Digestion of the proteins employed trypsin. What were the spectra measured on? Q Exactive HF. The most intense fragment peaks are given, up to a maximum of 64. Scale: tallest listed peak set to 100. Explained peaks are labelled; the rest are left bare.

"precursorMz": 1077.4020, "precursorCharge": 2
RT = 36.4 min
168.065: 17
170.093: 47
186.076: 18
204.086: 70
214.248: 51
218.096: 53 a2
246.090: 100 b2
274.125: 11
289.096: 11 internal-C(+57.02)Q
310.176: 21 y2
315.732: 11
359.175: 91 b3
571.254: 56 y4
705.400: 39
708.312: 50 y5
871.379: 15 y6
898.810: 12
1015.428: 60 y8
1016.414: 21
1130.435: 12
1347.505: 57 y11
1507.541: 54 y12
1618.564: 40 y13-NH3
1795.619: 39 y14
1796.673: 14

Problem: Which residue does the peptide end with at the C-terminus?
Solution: K, lysine.

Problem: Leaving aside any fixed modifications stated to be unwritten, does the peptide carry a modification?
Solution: Yes, this peptide carries carbamidomethylation on C4, carbamidomethylation on C6, carbamidomethylation on C8 and carbamidomethylation on C14.

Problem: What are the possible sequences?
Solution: {"NMLC(+57.02)QC(+57.02)GC(+57.02)DGSYHC(+57.02)TYK": 0.99}